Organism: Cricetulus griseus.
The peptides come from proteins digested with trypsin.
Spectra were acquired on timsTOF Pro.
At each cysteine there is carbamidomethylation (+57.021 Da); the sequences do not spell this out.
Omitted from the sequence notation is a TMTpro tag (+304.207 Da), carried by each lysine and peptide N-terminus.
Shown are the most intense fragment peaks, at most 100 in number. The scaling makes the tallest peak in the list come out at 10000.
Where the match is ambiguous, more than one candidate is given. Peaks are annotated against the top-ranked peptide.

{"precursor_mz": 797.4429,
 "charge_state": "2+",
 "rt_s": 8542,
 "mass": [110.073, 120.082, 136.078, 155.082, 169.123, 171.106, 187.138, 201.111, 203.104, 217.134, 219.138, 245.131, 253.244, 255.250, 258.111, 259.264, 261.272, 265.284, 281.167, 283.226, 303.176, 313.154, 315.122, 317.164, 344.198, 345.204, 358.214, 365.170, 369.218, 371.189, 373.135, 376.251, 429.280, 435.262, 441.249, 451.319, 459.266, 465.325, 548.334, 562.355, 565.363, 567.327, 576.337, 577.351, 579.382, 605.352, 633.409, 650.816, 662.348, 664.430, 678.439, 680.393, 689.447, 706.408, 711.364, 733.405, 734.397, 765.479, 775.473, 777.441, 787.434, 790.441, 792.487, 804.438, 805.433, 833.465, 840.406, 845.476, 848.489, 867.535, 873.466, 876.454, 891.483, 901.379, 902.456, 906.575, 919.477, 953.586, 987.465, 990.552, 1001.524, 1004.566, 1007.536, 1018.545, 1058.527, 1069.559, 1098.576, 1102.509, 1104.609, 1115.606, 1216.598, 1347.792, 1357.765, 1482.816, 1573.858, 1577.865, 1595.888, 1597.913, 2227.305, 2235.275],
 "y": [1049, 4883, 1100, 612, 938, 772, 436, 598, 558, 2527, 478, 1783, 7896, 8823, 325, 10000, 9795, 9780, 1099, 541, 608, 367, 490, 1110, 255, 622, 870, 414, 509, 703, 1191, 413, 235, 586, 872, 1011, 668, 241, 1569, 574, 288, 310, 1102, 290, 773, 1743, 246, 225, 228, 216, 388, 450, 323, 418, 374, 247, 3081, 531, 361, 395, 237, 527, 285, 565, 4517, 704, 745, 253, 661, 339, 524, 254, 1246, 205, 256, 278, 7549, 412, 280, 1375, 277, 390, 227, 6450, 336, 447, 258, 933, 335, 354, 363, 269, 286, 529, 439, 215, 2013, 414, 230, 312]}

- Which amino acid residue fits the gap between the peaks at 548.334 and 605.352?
  Here the gap is 57.018, a match for glycine (G) with its residue mass of 57.021.

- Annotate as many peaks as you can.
  120.082 is imm F | 344.198 is int(VPF) | 358.214 is int(PFI) | 376.251 is b1 | 548.334 is b3 | 576.337 is y5 | 605.352 is b4 | 706.408 is a5 | 734.397 is b5 | 777.441 is a6 | 805.433 is b6 | 891.483 is a7 | 902.456 is b7-NH3 | 919.477 is b7 | 990.552 is a8 | 1001.524 is b8-NH3 | 1018.545 is b8 | 1098.576 is b9-NH3 | 1115.606 is b9

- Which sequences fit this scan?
  ATAGEANVPFITV (0.99)

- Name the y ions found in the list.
  y5.

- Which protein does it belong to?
  AFG3-like protein 2 isoform X2 (Afg3l2, A0A9J7JHN4), residues 358 to 370; the same sequence is also encoded elsewhere (other genes: 4).

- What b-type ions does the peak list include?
  b1, b3, b4, b5, b6, b7, b8 and b9.